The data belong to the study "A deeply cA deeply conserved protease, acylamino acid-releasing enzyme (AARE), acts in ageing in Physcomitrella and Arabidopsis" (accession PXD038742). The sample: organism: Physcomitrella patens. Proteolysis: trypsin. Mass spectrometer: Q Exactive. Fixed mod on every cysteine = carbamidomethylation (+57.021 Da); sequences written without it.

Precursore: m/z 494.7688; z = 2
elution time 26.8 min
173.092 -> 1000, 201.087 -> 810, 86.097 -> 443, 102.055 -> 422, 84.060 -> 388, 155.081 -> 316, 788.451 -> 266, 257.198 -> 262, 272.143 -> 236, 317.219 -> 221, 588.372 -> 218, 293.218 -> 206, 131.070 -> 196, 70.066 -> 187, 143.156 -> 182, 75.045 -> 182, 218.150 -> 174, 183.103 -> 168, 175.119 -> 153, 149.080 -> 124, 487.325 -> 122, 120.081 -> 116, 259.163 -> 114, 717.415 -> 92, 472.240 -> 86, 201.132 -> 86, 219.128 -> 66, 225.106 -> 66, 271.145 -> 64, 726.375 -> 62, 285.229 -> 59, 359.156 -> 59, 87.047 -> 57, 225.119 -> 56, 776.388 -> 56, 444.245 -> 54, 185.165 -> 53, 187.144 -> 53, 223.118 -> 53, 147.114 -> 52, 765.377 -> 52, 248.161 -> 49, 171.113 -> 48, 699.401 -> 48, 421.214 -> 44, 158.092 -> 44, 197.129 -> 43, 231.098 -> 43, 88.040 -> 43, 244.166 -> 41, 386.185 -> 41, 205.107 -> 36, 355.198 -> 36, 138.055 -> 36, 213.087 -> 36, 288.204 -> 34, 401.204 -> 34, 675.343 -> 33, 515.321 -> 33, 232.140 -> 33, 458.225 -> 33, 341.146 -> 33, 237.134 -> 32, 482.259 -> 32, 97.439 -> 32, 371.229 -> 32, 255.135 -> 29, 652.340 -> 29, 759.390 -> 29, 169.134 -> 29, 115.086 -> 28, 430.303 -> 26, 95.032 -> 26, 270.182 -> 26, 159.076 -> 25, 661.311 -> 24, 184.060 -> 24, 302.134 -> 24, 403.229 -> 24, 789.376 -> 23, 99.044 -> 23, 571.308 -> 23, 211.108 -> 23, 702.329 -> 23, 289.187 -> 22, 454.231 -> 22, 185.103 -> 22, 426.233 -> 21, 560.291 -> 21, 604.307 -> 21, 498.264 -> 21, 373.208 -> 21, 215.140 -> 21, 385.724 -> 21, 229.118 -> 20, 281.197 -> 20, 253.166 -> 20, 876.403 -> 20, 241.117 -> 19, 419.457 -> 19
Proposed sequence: AEAETGIVAK - very high, 99%
Modified residues: none
Chemical formula: C42H73N11O16
Calculated mass: 987.5237 Da
Error: -0.6 ppm
Share of listed intensity explained: 44%
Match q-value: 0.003
Neutral mass: 987.523 Da
Termini: one end was not made by the enzyme
Assignments:
a2 173.092
b2 201.087
L/I immonium 86.097
E immonium 102.055
y8 788.451
y3 317.219
y6 588.372
y2 218.150
y5 487.325
y7 717.415
AETG internal 359.156
y1 147.114
y7-H2O 699.401
y5 2+ 244.166
ETGI internal 401.204
TGIV internal 371.229
y4 430.303
GIV internal 270.182
AET internal 302.134
y8-H2O 2+ 385.724